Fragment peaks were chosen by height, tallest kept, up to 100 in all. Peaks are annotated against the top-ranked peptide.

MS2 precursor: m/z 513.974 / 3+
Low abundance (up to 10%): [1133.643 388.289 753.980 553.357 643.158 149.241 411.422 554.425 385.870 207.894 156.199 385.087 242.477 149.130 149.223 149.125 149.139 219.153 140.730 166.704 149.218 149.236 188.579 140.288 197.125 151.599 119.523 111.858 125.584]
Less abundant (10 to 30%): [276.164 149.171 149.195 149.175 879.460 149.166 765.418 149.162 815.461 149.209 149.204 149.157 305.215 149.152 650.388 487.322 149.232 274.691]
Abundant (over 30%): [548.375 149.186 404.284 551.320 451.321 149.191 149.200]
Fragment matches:
ion	m/z
y1	451.321
y2	548.375
y2++	274.691
b1	404.284
b2	551.320
b3	650.388
b4	765.418
b5	879.460
b2-CH4SO	487.322
b5-CH4SO	815.461
cleaved tag	305.215
Match: [TMTpro]-VM[Oxidation]VDNIPK[TMTpro]
Estimated confidence: very strong
Modified residues: a TMTpro tag on the N-terminus, oxidation on M2 and a TMTpro tag on K8; Molecular formula: C56[13C]14H120N12[15N]4O19S; Monoisotopic mass: 1538.8987 Da; Matched intensity: 39%; Bond coverage: 7 of 7; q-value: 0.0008; Protein's organism: Mus musculus; Measured neutral mass: 1538.900 Da

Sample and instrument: The sample was sourced from Mus musculus. Conditions of this sample: strain: Ts65Dn x B6C3F1 offspring; material: cerebral cortex synaptic fraction; extract: Triton-insoluble synaptic fraction. The peptides come from proteins digested with trypsin. The instrument in this experiment was Orbitrap Fusion.